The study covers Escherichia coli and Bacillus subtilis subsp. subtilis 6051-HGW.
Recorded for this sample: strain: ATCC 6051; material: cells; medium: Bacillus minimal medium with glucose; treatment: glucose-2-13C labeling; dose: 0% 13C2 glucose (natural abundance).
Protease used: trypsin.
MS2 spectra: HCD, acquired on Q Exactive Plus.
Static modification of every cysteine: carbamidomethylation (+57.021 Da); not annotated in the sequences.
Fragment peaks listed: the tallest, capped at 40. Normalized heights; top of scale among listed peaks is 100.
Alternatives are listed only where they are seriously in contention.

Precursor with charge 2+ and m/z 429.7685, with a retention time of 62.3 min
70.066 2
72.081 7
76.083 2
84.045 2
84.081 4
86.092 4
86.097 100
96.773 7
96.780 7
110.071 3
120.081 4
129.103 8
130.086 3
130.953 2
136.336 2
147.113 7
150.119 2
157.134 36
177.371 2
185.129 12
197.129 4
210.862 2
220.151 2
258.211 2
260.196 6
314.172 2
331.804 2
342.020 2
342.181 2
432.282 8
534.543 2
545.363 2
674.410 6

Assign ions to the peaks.
147.11: y1 +K, 260.20: y2 +L, 432.28: y4 +TA, 545.36: y5 +L, 674.41: y6 +E, 185.13: b2 +LA, 314.17: b3 +E, 129.10: y1-18, 130.09: y1-17, 157.13: a2, 84.05: immonium E-18, 84.08: immonium K-17, 86.10: immonium L/I

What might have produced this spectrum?
LAELTALK (secure)

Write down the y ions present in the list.
y1, y2, y4, y5 and y6.

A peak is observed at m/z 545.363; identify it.
The peak at m/z 545.363 is y5: the last 5 residues (LTALK), charge 1+.

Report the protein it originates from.
5-methyltetrahydropteroyltriglutamate--homocysteine methyltransferase (metE, P80877, Bacillus subtilis), residues 354 to 361.

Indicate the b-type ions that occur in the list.
b2 and b3.